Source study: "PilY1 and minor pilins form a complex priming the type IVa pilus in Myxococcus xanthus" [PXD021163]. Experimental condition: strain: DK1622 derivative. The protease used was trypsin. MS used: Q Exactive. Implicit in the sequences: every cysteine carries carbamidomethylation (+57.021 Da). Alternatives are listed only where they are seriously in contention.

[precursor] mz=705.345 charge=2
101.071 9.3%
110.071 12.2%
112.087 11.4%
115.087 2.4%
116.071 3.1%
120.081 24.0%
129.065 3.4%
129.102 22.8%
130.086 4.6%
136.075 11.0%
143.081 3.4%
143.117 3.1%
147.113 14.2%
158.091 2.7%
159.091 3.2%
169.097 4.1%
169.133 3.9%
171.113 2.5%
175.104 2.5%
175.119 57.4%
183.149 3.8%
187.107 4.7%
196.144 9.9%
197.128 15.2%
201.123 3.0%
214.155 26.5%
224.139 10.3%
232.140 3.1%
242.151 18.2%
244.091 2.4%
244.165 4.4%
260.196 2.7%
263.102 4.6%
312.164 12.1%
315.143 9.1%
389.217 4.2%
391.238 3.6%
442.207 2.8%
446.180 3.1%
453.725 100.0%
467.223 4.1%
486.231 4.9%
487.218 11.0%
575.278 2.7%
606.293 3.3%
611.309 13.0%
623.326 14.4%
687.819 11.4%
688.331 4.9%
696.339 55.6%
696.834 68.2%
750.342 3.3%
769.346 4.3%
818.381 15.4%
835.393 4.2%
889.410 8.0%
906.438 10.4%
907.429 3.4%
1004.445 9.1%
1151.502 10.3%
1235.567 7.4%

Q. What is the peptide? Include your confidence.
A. QLFDAPDRYER (very strong, 99%)

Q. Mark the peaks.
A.
y_1: 175.12
y_3: 467.22
y_4: 623.33
y_6: 835.39
y_7: 906.44
y_7++: 453.73
b_2: 242.15
b_3: 389.22
b_5: 575.28
b_10: 1235.57
y_1-NH3: 158.09
y_4-NH3: 606.29
y_6-NH3: 818.38
y_7-NH3: 889.41
y_8-NH3: 1004.45
y_9-NH3: 1151.50
b_2-H2O: 224.14
b_4-H2O: 486.23
b_4-NH3: 487.22
b_7-H2O: 769.35
a_1: 101.07
a_2: 214.16
prec-H2O++: 696.34
prec-NH3++: 696.83
int(AP): 169.10
int(FD): 263.10
imm(R-NH3): 112.09
imm(F): 120.08
imm(Y): 136.08